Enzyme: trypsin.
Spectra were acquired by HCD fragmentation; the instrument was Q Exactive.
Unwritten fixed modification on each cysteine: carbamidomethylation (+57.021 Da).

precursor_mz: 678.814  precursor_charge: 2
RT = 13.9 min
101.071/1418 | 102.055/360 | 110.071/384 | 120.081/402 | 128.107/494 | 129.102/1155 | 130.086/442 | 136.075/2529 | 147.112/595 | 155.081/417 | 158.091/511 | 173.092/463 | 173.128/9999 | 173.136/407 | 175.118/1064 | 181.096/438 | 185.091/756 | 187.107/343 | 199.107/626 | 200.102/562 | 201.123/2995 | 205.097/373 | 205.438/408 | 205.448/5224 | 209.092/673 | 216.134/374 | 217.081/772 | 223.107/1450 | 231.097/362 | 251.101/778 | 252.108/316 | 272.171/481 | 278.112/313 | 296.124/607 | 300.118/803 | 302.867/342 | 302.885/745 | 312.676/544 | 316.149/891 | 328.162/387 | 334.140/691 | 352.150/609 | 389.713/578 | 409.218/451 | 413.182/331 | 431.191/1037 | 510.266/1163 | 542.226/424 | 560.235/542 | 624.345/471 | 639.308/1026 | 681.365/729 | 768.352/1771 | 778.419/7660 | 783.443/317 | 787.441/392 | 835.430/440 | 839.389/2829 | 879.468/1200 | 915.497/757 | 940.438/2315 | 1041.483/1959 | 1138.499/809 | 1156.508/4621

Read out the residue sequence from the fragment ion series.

At charge 2+, a precursor m/z of 678.814 gives a neutral mass of 1355.613 Da.

y ions, from the C-terminus, starting at water plus a proton (19.018):
y1 175.118: +156.100 = R
y3 409.218: +234.100 = a gap, perhaps A + Y, or F + S, or H + P
y4 510.266: +101.048 = T
y5 639.308: +129.042 = a mass that would fit E
y6 768.352: +129.044 = E
y7 839.389: +71.037 = A
y8 940.438: +101.049 = T
y9 1041.483: +101.045 = T
y10 1156.508: +115.025 = D
Taking the last y ion from MH+ leaves 200.11 = a gap, perhaps L/I + S, or T + V

Here is the b series, read from the N-terminus and starting from a proton (1.007):
b2 201.123: +200.116 = a gap, perhaps L/I + S, or T + V
b3 316.149: +115.026 = D

Result: [200.116 Da]DTTAE[129.042 Da]T[234.100 Da]R, incomplete where a mass is shown.

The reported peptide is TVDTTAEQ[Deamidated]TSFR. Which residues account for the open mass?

TV accounts for the 200.116 gap (calc. 200.116).
Q[Deamidated] accounts for the 129.042 gap (calc. 129.043).
SF accounts for the 234.100 gap (calc. 234.100).
Peptide mass: 1355.620 Da (calculated).

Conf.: very strong, 99%
What each peak is:
102.055 immonium E
120.081 immonium F
155.081 int. TA-H2O
158.091 y1-NH3
173.092 int. TA
173.128 a2
175.118 y1
201.123 b2
217.081 int. DT
231.097 int. Q[Deamidated]T
316.149 b3
409.218 y3
510.266 y4
639.308 y5
768.352 y6
839.389 y7
940.438 y8
1041.483 y9
1138.499 y10-H2O
1156.508 y10